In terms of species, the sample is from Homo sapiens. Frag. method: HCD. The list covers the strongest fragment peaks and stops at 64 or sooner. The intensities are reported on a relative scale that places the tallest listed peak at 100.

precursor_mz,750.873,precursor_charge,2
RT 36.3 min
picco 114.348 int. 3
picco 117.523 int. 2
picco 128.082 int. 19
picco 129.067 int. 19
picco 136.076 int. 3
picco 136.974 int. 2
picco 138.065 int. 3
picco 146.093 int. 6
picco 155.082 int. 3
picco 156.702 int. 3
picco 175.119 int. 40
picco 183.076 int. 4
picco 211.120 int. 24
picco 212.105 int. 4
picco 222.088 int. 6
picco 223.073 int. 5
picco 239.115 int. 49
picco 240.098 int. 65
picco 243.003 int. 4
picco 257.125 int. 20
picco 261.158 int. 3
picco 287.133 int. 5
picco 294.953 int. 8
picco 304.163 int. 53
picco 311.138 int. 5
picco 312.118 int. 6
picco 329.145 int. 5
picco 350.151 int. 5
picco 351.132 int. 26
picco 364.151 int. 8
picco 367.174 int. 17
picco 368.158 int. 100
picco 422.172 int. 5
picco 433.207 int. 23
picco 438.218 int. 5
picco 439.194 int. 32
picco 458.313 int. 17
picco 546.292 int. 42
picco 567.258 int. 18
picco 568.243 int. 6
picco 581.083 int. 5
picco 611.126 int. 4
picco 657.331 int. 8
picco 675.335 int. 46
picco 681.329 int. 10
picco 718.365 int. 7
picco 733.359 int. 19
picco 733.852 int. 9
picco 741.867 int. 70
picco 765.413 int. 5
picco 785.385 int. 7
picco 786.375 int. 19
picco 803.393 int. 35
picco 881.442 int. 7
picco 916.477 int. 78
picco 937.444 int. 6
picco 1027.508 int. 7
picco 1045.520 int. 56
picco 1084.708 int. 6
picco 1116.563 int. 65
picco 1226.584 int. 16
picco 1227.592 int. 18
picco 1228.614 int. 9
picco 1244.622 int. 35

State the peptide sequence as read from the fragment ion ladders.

The precursor at m/z 750.873 with charge 2+ has a neutral mass of 1499.731 Da.

The y ladder begins at 19.018 (water plus a proton) and is read from the C-terminus:
y1 175.119: +156.101 = R
y2 304.163: +129.044 = E
y3 433.207: +129.044 = E
y4 546.292: +113.085 = L/I
y5 675.335: +129.043 = E
y6 803.393: +128.058 = Q
y7 916.477: +113.084 = L/I
y8 1045.520: +129.043 = E
y9 1116.563: +71.043 = A
y10 1244.622: +128.059 = Q
Intact peptide (MH+) less the final y ion: 256.12 = perhaps Q + Q

Partial sequence: (256.12 Da)QAELQELEER. Each L may be isoleucine.

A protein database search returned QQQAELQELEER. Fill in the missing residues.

QQ accounts for the 256.12 gap (calc. 256.117).
Total: 1499.722 Da calculated, 1499.731 Da from the precursor.

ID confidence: 99%
Peak identities: y1 at 175.119, y2 at 304.163, y3 at 433.207, y4 at 546.292, y5 at 675.335, y6 at 803.393, y7 at 916.477, y8 at 1045.520, y9 at 1116.563, y10 at 1244.622, b2 at 257.125, y2-17 at 287.133, y6-18 at 785.385, y8-18 at 1027.508, y10-17 at 1227.592, b2-18 at 239.115, b2-17 at 240.098, b3-18 at 367.174, b3-17 at 368.158, b4-17 at 439.194, b5-18 at 567.258, b5-17 at 568.243, b6-17 at 681.329, b8-18 at 937.444, p-18^2 at 741.867, internal QAE-18 at 311.138, internal QAE at 329.145